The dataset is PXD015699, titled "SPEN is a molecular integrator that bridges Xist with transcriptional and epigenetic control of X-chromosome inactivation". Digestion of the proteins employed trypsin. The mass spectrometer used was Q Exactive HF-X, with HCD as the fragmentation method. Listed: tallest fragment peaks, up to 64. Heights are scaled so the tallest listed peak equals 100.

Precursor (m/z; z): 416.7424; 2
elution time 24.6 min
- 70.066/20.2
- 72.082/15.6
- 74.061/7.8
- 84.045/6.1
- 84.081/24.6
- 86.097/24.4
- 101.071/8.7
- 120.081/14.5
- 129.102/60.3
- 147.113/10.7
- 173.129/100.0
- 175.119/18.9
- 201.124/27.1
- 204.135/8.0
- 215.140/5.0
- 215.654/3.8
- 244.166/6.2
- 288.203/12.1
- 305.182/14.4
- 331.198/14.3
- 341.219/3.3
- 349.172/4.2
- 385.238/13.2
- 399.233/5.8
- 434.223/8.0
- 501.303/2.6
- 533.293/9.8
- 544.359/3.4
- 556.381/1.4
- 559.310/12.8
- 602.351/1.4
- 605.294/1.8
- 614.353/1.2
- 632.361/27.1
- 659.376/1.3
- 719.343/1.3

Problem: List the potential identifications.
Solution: TVVVETGK
Certainty: very high
Other candidates: -

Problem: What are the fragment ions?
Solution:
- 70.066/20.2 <unassigned>
- 72.082/15.6 <V immonium>
- 74.061/7.8 <a1>
- 84.045/6.1 <E-18 immonium>
- 84.081/24.6 <K-17 immonium>
- 86.097/24.4 <unassigned>
- 101.071/8.7 <unassigned>
- 120.081/14.5 <unassigned>
- 129.102/60.3 <y1-18>
- 147.113/10.7 <y1>
- 173.129/100.0 <a2>
- 175.119/18.9 <unassigned>
- 201.124/27.1 <b2>
- 204.135/8.0 <y2>
- 215.140/5.0 <unassigned>
- 215.654/3.8 <unassigned>
- 244.166/6.2 <unassigned>
- 288.203/12.1 <unassigned>
- 305.182/14.4 <y3>
- 331.198/14.3 <unassigned>
- 341.219/3.3 <unassigned>
- 349.172/4.2 <unassigned>
- 385.238/13.2 <unassigned>
- 399.233/5.8 <unassigned>
- 434.223/8.0 <y4>
- 501.303/2.6 <unassigned>
- 533.293/9.8 <y5>
- 544.359/3.4 <unassigned>
- 556.381/1.4 <unassigned>
- 559.310/12.8 <unassigned>
- 602.351/1.4 <unassigned>
- 605.294/1.8 <unassigned>
- 614.353/1.2 <y6-18>
- 632.361/27.1 <y6>
- 659.376/1.3 <unassigned>
- 719.343/1.3 <unassigned>

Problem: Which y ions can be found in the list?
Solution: y1, y2, y3, y4, y5 and y6.

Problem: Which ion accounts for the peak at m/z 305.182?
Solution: m/z 305.182 is assigned as y3, that is, the last 3 residues (TGK), charge 1+.